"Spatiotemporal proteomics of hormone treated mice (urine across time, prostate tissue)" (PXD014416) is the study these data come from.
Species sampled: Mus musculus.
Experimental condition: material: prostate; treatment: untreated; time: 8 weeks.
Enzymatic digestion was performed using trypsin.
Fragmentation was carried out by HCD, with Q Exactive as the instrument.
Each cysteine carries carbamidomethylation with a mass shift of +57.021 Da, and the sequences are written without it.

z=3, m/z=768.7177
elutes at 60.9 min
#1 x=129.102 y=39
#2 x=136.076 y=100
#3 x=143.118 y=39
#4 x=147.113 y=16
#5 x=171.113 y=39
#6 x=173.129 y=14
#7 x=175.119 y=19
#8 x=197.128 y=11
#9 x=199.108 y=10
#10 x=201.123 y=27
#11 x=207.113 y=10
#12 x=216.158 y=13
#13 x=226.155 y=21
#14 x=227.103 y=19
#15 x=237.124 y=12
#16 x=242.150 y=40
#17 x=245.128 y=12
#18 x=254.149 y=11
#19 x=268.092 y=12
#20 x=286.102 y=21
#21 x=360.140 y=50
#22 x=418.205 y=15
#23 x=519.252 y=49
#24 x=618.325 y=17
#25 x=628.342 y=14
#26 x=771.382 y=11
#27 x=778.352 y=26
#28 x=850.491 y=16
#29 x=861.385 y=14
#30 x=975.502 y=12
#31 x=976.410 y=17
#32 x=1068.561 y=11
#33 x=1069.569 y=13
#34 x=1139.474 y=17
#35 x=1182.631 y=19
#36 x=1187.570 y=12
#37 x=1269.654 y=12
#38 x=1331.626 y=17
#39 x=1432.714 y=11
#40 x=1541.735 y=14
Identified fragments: 136.076 Y immonium; 360.140 y3; 242.150 b3; 171.113 b2; 143.118 a2; 1331.626 y12; 1187.570 y10; 771.382 y14^2
Ranking:
  GIAVTAYSPLGSPDRPYAKPED	0.90
Formula: C103H158N26O34; Precursor mass error: -5.2 ppm; Explained intensity: 36%; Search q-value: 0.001; Precursor neutral mass: 2303.131 Da; Stretches of unproven order: G1-I2, V4-S8, P9-L10, G11-S12, P13-K19, P20-D22